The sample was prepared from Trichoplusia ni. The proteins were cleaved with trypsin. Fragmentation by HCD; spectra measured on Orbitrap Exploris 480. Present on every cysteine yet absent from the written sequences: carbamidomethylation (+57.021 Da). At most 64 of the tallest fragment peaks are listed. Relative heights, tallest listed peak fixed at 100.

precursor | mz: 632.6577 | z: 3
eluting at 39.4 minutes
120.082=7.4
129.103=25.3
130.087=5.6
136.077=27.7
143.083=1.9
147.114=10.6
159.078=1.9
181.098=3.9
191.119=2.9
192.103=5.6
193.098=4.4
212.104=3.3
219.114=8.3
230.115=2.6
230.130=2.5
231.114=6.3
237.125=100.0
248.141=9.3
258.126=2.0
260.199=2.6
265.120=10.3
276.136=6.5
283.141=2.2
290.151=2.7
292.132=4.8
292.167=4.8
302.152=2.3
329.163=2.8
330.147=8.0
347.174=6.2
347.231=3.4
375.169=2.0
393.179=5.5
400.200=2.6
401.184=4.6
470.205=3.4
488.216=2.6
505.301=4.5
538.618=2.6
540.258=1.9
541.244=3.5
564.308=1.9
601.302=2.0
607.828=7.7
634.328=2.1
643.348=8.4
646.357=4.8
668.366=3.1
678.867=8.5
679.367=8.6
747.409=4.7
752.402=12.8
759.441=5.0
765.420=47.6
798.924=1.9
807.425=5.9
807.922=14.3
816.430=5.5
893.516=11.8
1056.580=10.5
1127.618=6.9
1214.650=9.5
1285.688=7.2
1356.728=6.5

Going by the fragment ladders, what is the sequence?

The neutral mass is 1894.951 Da for the 3+ precursor at m/z 632.6577.

Series: y; read from: C-terminus; start: water plus a proton (19.018):
y1 147.114: +128.096 = K
y2 260.199: +113.085 = L/I
y3 347.231: +87.032 = S
y5 505.301: +158.070 = a gap, perhaps A + S, or G + T
y6 668.366: +163.065 = Y
y7 765.420: +97.054 = P
y8 893.516: +128.096 = K
y9 1056.580: +163.064 = Y
y10 1127.618: +71.038 = A
y11 1214.650: +87.032 = S
y12 1285.688: +71.038 = A
y13 1356.728: +71.040 = A
Final y -> MH+: 539.23 = residues left unassigned

Beginning at a proton (1.007), read the b ions from the N-terminus:
b2 265.120: +264.113 = a gap, perhaps T + Y
b3 393.179: +128.059 = Q

From b 393.179, y 1356.728 and the neutral mass: 147.06 = F

Sequence with mass gaps: [gap 264.113]QFAASAYKPY[gap 158.070]SLK. I and L are not distinguished.

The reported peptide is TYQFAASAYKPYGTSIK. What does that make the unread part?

- TY: calculated 264.111, observed 264.113
- GT: calculated 158.069, observed 158.070
The peptide's calculated mass is 1894.947 Da.

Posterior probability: 0.99
Ions assigned: 120.082 = imm F, 129.103 = y(1)-H2O, 130.087 = y(1)-NH3, 136.077 = imm Y, 143.083 = int. AA, 147.114 = y(1), 159.078 = int. AS, 191.119 = int. FA-CO, 212.104 = int. AAS-H2O, 219.114 = int. FA, 230.115 = int. AAS, 237.125 = a(2), 248.141 = int. QF-CO, 260.199 = y(2), 265.120 = b(2), 276.136 = int. QF, 290.151 = int. FAA, 292.132 = int. YQ, 292.167 = int. YK, 347.174 = int. QFA, 347.231 = y(3), 375.169 = b(3)-H2O, 393.179 = b(3), 505.301 = y(5), 564.308 = y(10)^2, 607.828 = y(11)^2, 643.348 = y(12)^2, 668.366 = y(6), 678.867 = y(13)^2, 679.367 = y(13)^2 13C, 747.409 = y(7)-H2O, 752.402 = y(14)^2, 765.420 = y(7), 807.425 = y(15)-H2O^2, 807.922 = y(15)-NH3^2, 816.430 = y(15)^2, 893.516 = y(8), 1056.580 = y(9), 1127.618 = y(10), 1214.650 = y(11), 1285.688 = y(12), 1356.728 = y(13)